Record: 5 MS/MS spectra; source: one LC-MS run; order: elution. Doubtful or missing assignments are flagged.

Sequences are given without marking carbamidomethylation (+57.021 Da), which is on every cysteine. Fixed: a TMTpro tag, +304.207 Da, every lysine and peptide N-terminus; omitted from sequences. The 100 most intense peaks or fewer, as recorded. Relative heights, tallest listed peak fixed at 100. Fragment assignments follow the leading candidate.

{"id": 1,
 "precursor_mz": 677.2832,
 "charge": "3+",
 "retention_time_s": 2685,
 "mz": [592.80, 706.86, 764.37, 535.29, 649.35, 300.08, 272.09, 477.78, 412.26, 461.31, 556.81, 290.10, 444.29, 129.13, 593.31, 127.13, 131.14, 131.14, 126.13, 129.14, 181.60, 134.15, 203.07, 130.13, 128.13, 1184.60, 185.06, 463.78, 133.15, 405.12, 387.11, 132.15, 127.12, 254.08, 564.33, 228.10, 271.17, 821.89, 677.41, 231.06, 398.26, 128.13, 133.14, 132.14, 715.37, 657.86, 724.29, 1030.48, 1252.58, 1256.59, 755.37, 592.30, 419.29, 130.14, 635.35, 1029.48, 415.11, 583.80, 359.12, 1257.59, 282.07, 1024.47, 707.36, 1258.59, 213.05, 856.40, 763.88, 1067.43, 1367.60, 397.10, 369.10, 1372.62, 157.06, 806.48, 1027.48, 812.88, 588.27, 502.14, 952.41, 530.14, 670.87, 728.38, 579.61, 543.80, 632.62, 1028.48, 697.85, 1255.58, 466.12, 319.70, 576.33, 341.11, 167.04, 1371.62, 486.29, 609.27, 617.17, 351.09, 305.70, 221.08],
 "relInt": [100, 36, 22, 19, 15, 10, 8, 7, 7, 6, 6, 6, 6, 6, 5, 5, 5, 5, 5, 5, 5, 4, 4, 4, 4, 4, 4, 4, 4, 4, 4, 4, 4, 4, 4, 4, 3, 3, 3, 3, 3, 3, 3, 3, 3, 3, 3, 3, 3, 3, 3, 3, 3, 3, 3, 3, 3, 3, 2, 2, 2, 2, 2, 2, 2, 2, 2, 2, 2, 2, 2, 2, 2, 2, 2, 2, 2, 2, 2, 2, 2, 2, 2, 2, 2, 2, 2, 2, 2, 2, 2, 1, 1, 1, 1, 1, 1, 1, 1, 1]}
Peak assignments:
* 126.13 = tag reporter
* 127.12 = tag reporter
* 127.13 = tag reporter
* 128.13 = tag reporter
* 128.13 = tag reporter
* 129.13 = tag reporter
* 129.14 = tag reporter
* 130.13 = tag reporter
* 130.14 = tag reporter
* 131.14 = tag reporter
* 131.14 = tag reporter
* 132.14 = tag reporter
* 132.15 = tag reporter
* 133.14 = tag reporter
* 133.15 = tag reporter
* 134.15 = tag reporter
* 203.07 = y2-H2O
* 221.08 = y2
* 231.06 = int. DD
* 271.17 = b2-NH3++
* 290.10 = y3-H3PO4
* 319.70 = b3-NH3++
* 405.12 = y4-H3PO4
* 412.26 = b5++
* 461.31 = b1
* 477.78 = b6++
* 535.29 = b7++
* 583.80 = b8-H2O++
* 592.80 = b8++
* 593.31 = b8++ 13C
* 609.27 = int. PPPAMD
* 649.35 = b9++
* 697.85 = b10-H2O++
* 706.86 = b10++
* 707.36 = b10++ 13C
* 755.37 = b11-H2O++
* 764.37 = b11++
* 806.48 = b5-NH3
* 812.88 = b12-H2O++
* 821.89 = b12++
* 856.40 = b13-H3PO4++
* 1184.60 = b8
Best match: RPPPAMDDLDDDS[+79.9663]DS [0.90]; or RPPPAMDDLDDDSDS[+79.9663] [0.10]
The site of the modification is ambiguous.
Chemical formula: C73[13C]7H126N19[15N]2O36PS
Calculated mass: 2028.8308 Da
Protein match: Prostaglandin E synthase 3 like (Ptges3l, A2A4P5)
Taxon: Mus musculus
Neutral mass: 2028.828 Da

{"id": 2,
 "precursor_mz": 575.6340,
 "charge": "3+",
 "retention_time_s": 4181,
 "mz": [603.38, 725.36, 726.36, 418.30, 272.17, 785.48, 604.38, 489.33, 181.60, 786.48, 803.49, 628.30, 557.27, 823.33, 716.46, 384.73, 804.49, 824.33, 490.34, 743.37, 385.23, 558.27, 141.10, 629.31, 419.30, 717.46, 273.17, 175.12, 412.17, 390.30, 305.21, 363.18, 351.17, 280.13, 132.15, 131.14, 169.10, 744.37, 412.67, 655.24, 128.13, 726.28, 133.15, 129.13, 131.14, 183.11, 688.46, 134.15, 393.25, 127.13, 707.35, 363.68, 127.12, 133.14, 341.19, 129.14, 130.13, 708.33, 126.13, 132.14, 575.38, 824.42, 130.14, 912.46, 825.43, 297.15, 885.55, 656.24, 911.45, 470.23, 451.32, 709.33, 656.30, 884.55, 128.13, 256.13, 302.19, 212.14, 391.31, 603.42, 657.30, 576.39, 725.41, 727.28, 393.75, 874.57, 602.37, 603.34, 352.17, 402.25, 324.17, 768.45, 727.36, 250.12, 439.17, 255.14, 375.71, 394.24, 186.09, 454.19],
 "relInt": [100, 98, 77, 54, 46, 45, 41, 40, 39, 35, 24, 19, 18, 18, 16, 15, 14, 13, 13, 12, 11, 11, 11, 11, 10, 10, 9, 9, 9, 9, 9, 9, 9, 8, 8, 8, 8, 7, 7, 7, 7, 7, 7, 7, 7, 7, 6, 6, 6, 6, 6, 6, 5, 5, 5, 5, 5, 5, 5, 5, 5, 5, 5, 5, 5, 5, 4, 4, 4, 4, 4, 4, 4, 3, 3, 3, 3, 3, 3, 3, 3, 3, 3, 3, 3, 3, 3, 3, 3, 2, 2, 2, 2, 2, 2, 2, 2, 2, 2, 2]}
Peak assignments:
* 126.13 = tag reporter
* 127.12 = tag reporter
* 127.13 = tag reporter
* 128.13 = tag reporter
* 128.13 = tag reporter
* 129.13 = tag reporter
* 129.14 = tag reporter
* 130.13 = tag reporter
* 130.14 = tag reporter
* 131.14 = tag reporter
* 131.14 = tag reporter
* 132.14 = tag reporter
* 132.15 = tag reporter
* 133.14 = tag reporter
* 133.15 = tag reporter
* 134.15 = tag reporter
* 141.10 = int. PA-CO
* 169.10 = int. PA
* 175.12 = y1
* 186.09 = int. AN
* 255.14 = y2-NH3
* 256.13 = int. PAS
* 272.17 = y2
* 273.17 = y2 13C
* 305.21 = cleaved tag
* 341.19 = y3-H3PO4
* 363.18 = y7-H3PO4++
* 363.68 = y7-H3PO4++ 13C
* 390.30 = a1
* 391.31 = a1 13C
* 412.17 = y7++
* 412.67 = y7++ 13C
* 418.30 = b1
* 419.30 = b1 13C
* 439.17 = y3
* 470.23 = y4-H3PO4
* 489.33 = b2
* 490.34 = b2 13C
* 557.27 = y5-H3PO4
* 558.27 = y5-H3PO4 13C
* 603.38 = b3
* 604.38 = b3 13C
* 628.30 = y6-H3PO4
* 629.31 = y6-H3PO4 13C
* 655.24 = y5
* 656.24 = y5 13C
* 688.46 = a4
* 716.46 = b4
* 717.46 = b4 13C
* 725.36 = y7-H3PO4
* 726.28 = y6
* 726.36 = y7-H3PO4 13C
* 727.28 = y6 13C
* 727.36 = y7-H3PO4 13C2
* 785.48 = b5-H2O
* 786.48 = b5-H2O 13C
* 803.49 = b5
* 804.49 = b5 13C
* 823.33 = y7
* 824.33 = y7 13C
* 824.42 = y8-H3PO4
* 825.43 = y8-H3PO4 13C
* 884.55 = b6-H2O
* 911.45 = y9-H3PO4
* 912.46 = y9-H3PO4 13C
Best match: LANISVPASES[+79.9663]PR [0.99]
Chemical formula: C65[13C]7H123N18[15N]2O26P
Calculated mass: 1723.8831 Da
Protein match: 182 kDa tankyrase-1-binding protein (Tnks1bp1, P58871)
Taxon: Mus musculus
Neutral mass: 1723.880 Da

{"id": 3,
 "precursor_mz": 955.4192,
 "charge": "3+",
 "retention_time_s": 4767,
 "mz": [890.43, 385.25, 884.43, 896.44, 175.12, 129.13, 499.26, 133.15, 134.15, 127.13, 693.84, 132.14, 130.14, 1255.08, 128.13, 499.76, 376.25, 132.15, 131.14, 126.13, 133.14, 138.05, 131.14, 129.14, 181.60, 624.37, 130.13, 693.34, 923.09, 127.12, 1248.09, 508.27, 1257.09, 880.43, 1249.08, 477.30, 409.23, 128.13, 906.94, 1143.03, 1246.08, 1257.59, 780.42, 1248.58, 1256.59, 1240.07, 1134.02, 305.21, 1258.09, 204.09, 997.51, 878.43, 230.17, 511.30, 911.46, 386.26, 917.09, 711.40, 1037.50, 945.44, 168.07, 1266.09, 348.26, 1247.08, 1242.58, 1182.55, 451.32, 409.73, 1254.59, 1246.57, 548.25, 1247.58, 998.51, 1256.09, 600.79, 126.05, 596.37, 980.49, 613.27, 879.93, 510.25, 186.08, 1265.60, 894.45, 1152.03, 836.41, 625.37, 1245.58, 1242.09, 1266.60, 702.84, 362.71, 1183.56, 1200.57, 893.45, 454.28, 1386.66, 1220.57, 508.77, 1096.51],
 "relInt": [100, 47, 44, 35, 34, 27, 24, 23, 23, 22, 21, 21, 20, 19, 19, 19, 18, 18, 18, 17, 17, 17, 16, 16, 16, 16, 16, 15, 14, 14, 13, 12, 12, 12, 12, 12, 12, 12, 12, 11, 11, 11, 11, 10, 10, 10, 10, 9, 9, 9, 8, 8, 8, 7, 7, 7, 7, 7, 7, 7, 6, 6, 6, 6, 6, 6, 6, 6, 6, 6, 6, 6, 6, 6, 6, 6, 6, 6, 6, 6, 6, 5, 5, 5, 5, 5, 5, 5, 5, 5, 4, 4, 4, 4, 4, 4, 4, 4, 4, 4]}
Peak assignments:
* 126.13 = tag reporter
* 127.12 = tag reporter
* 127.13 = tag reporter
* 128.13 = tag reporter
* 128.13 = tag reporter
* 129.13 = tag reporter
* 129.14 = tag reporter
* 130.13 = tag reporter
* 130.14 = tag reporter
* 131.14 = tag reporter
* 131.14 = tag reporter
* 132.14 = tag reporter
* 132.15 = tag reporter
* 133.14 = tag reporter
* 133.15 = tag reporter
* 134.15 = tag reporter
* 175.12 = y1
* 305.21 = cleaved tag
* 348.26 = a1
* 362.71 = y7-H3PO4++
* 376.25 = b1
* 385.25 = y3
* 386.26 = y3 13C
* 454.28 = y4-H3PO4
* 477.30 = b2
* 499.26 = y10-H3PO4++
* 499.76 = y10-H3PO4++ 13C
* 511.30 = y5-H3PO4
* 548.25 = y10++
* 596.37 = a3
* 624.37 = b3
* 625.37 = b3 13C
* 693.34 = y14-H3PO4++
* 693.84 = y14-H3PO4++ 13C
* 711.40 = b4
* 780.42 = b5-H3PO4
* 911.46 = b6-H3PO4
* 997.51 = y10-H3PO4
* 998.51 = y10-H3PO4 13C
Best match: ATFSS[+79.9663]MSGLDSVSDSGEGRGS[+79.9663]PLR [0.75]; or ATFSSMS[+79.9663]GLDSVSDSGEGRGS[+79.9663]PLR [0.25]
The site of the modification is ambiguous.
Protein match: LIM domain only 7 (Lmo7, A0AAQ4VMW3)
Taxon: Mus musculus
Neutral mass: 2863.236 Da

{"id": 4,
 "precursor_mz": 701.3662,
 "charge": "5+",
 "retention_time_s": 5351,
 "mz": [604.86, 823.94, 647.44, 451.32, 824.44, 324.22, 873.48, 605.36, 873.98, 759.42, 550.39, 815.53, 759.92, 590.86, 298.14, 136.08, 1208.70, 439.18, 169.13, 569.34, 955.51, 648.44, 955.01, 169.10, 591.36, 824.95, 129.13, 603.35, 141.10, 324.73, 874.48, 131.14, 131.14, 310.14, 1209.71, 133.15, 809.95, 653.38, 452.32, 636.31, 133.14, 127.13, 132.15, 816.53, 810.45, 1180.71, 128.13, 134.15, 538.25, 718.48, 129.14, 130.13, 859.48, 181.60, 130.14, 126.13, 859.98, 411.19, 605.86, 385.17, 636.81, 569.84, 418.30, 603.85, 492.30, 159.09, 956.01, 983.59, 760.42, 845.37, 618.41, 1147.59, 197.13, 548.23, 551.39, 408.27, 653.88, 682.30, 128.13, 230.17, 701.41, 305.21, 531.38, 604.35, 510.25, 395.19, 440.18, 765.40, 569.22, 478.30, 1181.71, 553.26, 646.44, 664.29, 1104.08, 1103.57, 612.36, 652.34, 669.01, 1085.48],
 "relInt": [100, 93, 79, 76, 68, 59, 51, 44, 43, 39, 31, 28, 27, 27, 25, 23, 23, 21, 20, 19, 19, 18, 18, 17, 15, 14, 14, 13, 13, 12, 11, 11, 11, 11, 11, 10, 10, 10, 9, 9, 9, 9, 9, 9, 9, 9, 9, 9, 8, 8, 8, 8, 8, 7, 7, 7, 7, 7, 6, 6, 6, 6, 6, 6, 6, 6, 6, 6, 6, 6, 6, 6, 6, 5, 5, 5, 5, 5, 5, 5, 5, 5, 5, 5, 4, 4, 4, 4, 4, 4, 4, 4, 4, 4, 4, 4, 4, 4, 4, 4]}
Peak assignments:
* 126.13 = tag reporter
* 127.13 = tag reporter
* 128.13 = tag reporter
* 128.13 = tag reporter
* 129.13 = tag reporter
* 129.14 = tag reporter
* 130.13 = tag reporter
* 130.14 = tag reporter
* 131.14 = tag reporter
* 131.14 = tag reporter
* 132.15 = tag reporter
* 133.14 = tag reporter
* 133.15 = tag reporter
* 134.15 = tag reporter
* 136.08 = imm(Y)
* 141.10 = int. PA-CO
* 169.10 = int. PA
* 169.13 = int. PV-CO
* 197.13 = int. PV
* 298.14 = int. PAE
* 305.21 = cleaved tag
* 310.14 = int. PPD
* 324.22 = y3++
* 324.73 = y3++ 13C
* 395.19 = int. PAEP
* 408.27 = y5++
* 439.18 = int. PPDE
* 440.18 = int. PPDE 13C
* 451.32 = y1
* 452.32 = y1 13C
* 492.30 = b7++
* 538.25 = int. PPDEV
* 550.39 = y2
* 551.39 = y2 13C
* 569.34 = b9++
* 569.84 = b9++ 13C
* 604.86 = b10++
* 605.36 = b10++ 13C
* 605.86 = b10++ 13C2
* 647.44 = y3
* 648.44 = y3 13C
* 653.38 = b11++
* 653.88 = b11++ 13C
* 718.48 = y4
* 759.42 = b13++
* 759.92 = b13++ 13C
* 760.42 = b13++ 13C2
* 815.53 = y5
* 816.53 = y5 13C
* 823.94 = b14++
* 824.44 = b14++ 13C
* 824.95 = b14++ 13C2
* 873.48 = b15++
* 873.98 = b15++ 13C
* 874.48 = b15++ 13C2
* 955.01 = b16++
* 955.51 = b16++ 13C
* 956.01 = b16++ 13C2
* 983.59 = b7
* 1103.57 = b19-H2O++
* 1104.08 = b19-H2O++ 13C
* 1180.71 = a10
* 1181.71 = a10 13C
* 1208.70 = b10
* 1209.71 = b10 13C
Best match: GPARPSLPGAPPDEVYLSDS[+79.9663]PAEPAPVK [0.60]; or GPARPSLPGAPPDEVYLS[+79.9663]DSPAEPAPVK [0.40]
The site of the modification is ambiguous.
Protein match: Synaptopodin 2-like protein (Synpo2l, Q8BWB1)
Taxon: Mus musculus
Neutral mass: 3501.795 Da

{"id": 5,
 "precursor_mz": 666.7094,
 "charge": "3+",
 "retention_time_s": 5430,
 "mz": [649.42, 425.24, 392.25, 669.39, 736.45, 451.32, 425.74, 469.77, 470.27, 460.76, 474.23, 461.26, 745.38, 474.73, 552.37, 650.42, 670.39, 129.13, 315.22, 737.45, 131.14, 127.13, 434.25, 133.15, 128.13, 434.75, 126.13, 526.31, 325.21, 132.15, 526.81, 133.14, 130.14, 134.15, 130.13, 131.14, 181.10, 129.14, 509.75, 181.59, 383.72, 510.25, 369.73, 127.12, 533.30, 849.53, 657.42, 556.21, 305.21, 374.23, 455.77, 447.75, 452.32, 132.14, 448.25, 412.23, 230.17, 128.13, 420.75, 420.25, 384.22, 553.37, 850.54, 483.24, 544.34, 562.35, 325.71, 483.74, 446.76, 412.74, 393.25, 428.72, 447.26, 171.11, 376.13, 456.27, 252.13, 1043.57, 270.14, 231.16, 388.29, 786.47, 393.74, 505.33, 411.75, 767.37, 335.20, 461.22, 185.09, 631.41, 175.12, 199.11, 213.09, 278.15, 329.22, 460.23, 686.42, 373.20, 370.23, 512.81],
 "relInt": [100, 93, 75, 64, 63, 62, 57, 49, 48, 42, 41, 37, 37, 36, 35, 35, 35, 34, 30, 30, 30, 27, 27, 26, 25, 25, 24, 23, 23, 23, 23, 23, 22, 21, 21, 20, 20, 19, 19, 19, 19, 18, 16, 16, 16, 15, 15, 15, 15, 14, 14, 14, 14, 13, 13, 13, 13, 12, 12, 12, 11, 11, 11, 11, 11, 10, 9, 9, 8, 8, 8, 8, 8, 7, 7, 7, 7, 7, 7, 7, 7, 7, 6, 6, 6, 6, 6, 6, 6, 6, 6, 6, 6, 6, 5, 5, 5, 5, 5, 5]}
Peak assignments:
* 126.13 = tag reporter
* 127.12 = tag reporter
* 127.13 = tag reporter
* 128.13 = tag reporter
* 128.13 = tag reporter
* 129.13 = tag reporter
* 129.14 = tag reporter
* 130.13 = tag reporter
* 130.14 = tag reporter
* 131.14 = tag reporter
* 131.14 = tag reporter
* 132.14 = tag reporter
* 132.15 = tag reporter
* 133.14 = tag reporter
* 133.15 = tag reporter
* 134.15 = tag reporter
* 252.13 = int. PTA-H2O
* 270.14 = int. PTA
* 305.21 = cleaved tag
* 325.21 = y3++
* 325.71 = y3++ 13C
* 376.13 = int. PPT[+79.9663]
* 392.25 = b1
* 393.25 = b1 13C
* 451.32 = y1
* 452.32 = y1 13C
* 552.37 = y2
* 553.37 = y2 13C
* 631.41 = y3-H2O
* 649.42 = y3
* 650.42 = y3 13C
* 669.39 = b4-H3PO4
* 670.39 = b4-H3PO4 13C
* 736.45 = y4
* 737.45 = y4 13C
* 767.37 = b4
* 849.53 = y5
* 850.54 = y5 13C
Best match: SPPT[+79.9663]PTALLSPTK [0.99]
Chemical formula: C75[13C]14H151N16[15N]4O28P
Calculated mass: 1997.1095 Da
Protein match: Palladin (Palld, Q9ET54)
Taxon: Mus musculus
Neutral mass: 1997.106 Da

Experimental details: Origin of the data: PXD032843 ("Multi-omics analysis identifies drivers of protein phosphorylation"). The sample originates from Mus musculus. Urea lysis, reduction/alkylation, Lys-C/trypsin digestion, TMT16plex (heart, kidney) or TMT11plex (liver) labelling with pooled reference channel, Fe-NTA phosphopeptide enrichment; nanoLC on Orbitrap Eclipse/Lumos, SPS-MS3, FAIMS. Conditions of this sample: strain: Collaborative Cross strains (mixed in multiplex); material: heart; treatment: fasted 6 hours; extract: Fe-NTA phosphopeptide enrichment; multiplexed samples: male and female mice of 58 Collaborative Cross strains plus pooled reference. The proteins underwent trypsin digestion. Peptides were fragmented with HCD.